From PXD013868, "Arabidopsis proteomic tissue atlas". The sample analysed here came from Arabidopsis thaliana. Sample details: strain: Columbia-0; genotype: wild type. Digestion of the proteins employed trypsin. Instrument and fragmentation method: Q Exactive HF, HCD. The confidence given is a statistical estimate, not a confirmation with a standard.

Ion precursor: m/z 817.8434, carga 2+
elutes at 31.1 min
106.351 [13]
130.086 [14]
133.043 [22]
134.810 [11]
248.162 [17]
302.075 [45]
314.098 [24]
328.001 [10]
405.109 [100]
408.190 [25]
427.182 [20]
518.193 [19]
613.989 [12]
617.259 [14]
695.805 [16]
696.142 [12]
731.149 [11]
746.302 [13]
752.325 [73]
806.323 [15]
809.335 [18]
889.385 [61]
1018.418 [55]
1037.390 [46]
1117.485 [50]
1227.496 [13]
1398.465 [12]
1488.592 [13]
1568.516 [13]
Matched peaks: 248.16 is y2 +TK, 408.19 is y3 +C[Carbamidomethyl], 752.33 is y7, 889.39 is y8 +H, 1018.42 is y9 +E, 1117.49 is y10 +V, 695.81 is y12++ +C[Carbamidomethyl]I, 405.11 is b3 +DEC[Carbamidomethyl], 518.19 is b4 +I, 617.26 is b5 +V, 746.30 is b6 +E, 1227.50 is b11, 1488.59 is b13 +C[Carbamidomethyl]T, 130.09 is y1-NH3, 809.34 is precursor-NH3++, 133.04 is imm. C(cam)
Peptide call: DEC[Carbamidomethyl]IVEHGESAC[Carbamidomethyl]TK, 99%
Modifications: carbamidomethylation on C3 and carbamidomethylation on C12
Elemental formula: C64H103N19O27S2
Backbone bonds with an ion: 9 of 13
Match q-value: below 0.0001
Precursor neutral mass: 1633.672 Da